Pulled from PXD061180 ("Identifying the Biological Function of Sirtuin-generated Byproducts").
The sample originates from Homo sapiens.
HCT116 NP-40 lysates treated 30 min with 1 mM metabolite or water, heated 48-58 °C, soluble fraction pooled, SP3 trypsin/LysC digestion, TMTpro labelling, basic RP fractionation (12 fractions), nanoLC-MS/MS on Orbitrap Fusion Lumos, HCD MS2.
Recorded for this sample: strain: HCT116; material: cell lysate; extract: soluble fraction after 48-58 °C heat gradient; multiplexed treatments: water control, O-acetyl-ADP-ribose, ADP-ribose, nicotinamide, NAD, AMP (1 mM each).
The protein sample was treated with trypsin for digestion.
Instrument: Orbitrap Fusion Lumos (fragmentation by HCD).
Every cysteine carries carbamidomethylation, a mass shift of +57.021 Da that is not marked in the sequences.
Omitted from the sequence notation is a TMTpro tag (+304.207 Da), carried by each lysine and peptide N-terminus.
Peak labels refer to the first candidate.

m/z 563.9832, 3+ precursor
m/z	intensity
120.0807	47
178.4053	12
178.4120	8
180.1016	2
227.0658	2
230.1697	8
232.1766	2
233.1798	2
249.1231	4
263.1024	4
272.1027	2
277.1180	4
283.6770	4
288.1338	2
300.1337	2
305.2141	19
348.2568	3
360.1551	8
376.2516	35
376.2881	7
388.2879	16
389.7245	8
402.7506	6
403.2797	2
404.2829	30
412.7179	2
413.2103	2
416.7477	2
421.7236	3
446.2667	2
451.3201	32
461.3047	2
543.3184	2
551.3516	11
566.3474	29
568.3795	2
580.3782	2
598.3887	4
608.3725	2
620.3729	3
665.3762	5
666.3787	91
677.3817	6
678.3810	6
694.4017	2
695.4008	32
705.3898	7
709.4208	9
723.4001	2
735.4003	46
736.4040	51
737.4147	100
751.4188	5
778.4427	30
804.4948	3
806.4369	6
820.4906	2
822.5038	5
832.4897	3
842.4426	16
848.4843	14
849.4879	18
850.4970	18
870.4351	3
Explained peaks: 451.3201 y1+; 566.3474 y2+; 283.6770 y2++; 376.2516 b1+; 620.3729 b3+; 735.4003 b4+; 848.4843 b5+; 677.3817 y3-H2O+; 348.2568 a1+; 820.4906 a5+; 360.1551 internal PFD; 120.0807 immonium F; 305.2141 whole tag
Match: APFDLFEN[Deamidated]K, probability 0.99
Theoretical neutral mass: 1688.9271 Da
Explained intensity: 30%